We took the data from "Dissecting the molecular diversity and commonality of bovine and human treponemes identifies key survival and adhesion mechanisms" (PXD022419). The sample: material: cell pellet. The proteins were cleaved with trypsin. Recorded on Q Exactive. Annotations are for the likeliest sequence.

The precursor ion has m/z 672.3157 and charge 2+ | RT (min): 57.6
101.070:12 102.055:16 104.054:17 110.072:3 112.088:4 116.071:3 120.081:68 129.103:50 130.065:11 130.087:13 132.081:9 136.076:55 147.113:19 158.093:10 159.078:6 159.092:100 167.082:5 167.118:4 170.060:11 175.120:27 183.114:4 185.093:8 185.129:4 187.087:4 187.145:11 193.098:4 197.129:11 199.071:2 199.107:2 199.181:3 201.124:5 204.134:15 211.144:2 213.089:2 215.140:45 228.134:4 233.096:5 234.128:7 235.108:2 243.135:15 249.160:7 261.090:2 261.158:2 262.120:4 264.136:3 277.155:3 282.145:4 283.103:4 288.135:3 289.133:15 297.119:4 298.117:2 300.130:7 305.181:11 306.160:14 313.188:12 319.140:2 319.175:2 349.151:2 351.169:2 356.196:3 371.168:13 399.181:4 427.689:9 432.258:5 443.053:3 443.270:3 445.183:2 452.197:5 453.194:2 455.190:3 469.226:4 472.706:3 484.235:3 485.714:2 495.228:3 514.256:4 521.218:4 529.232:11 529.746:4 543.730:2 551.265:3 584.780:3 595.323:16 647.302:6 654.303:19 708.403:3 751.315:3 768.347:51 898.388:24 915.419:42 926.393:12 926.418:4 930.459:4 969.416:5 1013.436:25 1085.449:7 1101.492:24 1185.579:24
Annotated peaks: 101.07 is imm(Q); 102.06 is imm(E); 104.05 is imm(M); 112.09 is imm(R-NH3); 120.08 is imm(F); 136.08 is imm(Y); 158.09 is y1-NH3; 159.09 is imm(W); 175.12 is y1; 215.14 is a2; 243.14 is b2; 262.12 is int(FN); 289.13 is y2-NH3; 300.13 is int(NGQ); 306.16 is y2; 319.14 is y5-NH3²⁺; 349.15 is int(GQY); 452.20 is y3-NH3; 469.23 is y3; 654.30 is y5; 751.32 is y6-NH3; 768.35 is y6; 898.39 is y7-NH3; 915.42 is y7; 1101.49 is y8
Sequence: LEWFNGQYMR, 99%
Modifications: none
Monoisotopic mass: 1342.6128 Da
Precursor error: +3.0 ppm
Intensity explained: 55%
Backbone bonds with an ion: 7 of 9
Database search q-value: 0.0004
Another precursor seems to contribute: TGDIGRLDEEGYLYLSGR/3 at m/z 672.00, with 159.08 is b2; 319.18 is y3; 432.26 is y4; 595.32 is y5; 708.40 is y6